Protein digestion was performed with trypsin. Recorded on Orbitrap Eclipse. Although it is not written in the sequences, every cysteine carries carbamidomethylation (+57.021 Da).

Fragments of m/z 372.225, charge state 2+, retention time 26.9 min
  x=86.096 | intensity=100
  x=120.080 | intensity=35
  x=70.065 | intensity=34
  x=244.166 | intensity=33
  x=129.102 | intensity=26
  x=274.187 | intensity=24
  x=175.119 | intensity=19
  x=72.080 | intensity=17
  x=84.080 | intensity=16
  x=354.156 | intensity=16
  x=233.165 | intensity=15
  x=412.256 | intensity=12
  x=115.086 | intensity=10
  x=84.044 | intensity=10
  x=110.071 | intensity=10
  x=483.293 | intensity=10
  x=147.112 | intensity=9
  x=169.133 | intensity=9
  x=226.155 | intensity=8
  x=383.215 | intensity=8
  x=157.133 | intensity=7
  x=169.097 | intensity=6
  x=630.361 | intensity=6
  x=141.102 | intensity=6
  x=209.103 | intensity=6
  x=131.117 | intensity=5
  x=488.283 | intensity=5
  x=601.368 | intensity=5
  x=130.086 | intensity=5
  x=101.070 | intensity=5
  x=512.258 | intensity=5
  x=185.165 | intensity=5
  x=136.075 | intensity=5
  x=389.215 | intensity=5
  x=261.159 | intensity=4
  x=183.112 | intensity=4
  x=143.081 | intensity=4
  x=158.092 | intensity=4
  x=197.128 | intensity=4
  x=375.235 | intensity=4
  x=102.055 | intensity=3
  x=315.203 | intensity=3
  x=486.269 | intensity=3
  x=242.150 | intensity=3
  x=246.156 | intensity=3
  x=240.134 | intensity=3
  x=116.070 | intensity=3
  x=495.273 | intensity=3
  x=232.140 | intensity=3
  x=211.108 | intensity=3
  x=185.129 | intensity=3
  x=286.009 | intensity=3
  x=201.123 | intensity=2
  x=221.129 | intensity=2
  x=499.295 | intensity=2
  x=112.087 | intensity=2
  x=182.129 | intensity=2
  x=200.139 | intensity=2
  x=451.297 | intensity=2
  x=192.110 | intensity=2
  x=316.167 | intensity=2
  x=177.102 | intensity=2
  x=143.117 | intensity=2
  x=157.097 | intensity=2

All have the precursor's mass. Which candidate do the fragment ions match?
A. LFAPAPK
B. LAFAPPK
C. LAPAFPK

Candidate A, LFAPAPK. Number of matched b and y ions: 8 for A, 5 for B and 4 for C.

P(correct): 0.99
Peak identities:
ion	m/z
imm(L/I)	86.096
imm(F)	120.080
imm(P)	70.065
y2	244.166
y1-H2O	129.102
imm(K-NH3)	84.080
a2	233.165
y4	412.256
y5	483.293
y1	147.112
y2-H2O	226.155
internal-AP	169.097
y6	630.361
internal-AP-CO	141.102
y1-NH3	130.086
b2	261.159
y3	315.203
y5^2	242.150
internal-APA	240.134
internal-FAP	316.167